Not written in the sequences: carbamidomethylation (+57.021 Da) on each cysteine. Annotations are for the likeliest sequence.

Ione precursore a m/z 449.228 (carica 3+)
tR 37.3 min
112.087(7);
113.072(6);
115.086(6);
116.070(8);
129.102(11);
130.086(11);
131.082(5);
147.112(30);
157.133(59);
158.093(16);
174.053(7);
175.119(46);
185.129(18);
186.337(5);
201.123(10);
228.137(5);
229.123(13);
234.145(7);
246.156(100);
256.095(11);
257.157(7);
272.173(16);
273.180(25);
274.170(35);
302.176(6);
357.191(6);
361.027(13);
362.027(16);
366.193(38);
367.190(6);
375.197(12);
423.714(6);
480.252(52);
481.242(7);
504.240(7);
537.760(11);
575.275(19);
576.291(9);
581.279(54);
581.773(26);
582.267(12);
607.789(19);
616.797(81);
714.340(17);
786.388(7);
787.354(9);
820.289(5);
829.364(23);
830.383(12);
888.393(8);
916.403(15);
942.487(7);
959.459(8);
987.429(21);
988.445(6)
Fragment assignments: y2 = 246.16 | y11++ = 616.80 | a2 = 157.13 | y10++ = 581.28 | y8++ = 480.25 | y1 = 175.12 | y6++ = 366.19 | y5 = 575.28 | y11-H2O++ = 607.79 | b2 = 185.13 | y1-NH3 = 158.09 | y3 = 375.20 | y9++ = 537.76 | imm R-NH3 = 112.09 | y4 = 504.24 | y3-H2O = 357.19
Leading candidate: IASDIDRAEEAR
Posterior probability: 99%
Formula: C54H92N18O22; Bond coverage: 10 of 11; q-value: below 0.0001; Organism: Streptococcus pneumoniae; Neutral mass: 1344.662 Da

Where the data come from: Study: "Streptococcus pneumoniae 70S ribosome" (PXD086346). The sample was obtained from Streptococcus pneumoniae TIGR4. The sample: strain: TIGR4; material: purified 70S ribosome; genotype: wild type; extract: in-gel trypsin digest, three gel slices. Proteins were proteolysed with trypsin. Instrument: Q Exactive HF.